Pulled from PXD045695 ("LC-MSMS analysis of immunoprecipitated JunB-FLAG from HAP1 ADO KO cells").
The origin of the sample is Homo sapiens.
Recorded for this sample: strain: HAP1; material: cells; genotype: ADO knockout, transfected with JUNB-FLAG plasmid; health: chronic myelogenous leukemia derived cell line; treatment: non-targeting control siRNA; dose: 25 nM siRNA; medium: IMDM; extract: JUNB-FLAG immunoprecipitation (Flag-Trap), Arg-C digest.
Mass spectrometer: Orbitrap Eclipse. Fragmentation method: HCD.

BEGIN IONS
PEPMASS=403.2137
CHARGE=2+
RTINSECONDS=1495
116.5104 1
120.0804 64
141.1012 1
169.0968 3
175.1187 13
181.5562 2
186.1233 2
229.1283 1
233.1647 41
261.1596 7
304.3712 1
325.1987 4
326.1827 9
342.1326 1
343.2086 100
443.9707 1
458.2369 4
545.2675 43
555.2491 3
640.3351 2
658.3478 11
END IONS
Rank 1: FLSDPAR (0.99)
Mods: none; Elemental formula: C36H56N10O11; Calculated monoisotopic mass: 804.4130 Da; Error: -0.2 ppm; Intensity explained: 96%; Cleavages seen: 5 of 6; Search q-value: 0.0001; Protein: tRNA N(3)-cytidine methyltransferase METTL2B (METTL2B, Q6P1Q9); Organism: Homo sapiens
Peak assignments: y3 = 343.21, immonium F = 120.08, y5 = 545.27, a2 = 233.16, y1 = 175.12, y6 = 658.35, y3-17 = 326.18, b2 = 261.16, y4 = 458.24, y3-18 = 325.20, int PA = 169.10, y6-18 = 640.34, y2-17 = 229.13, int PA-28 = 141.10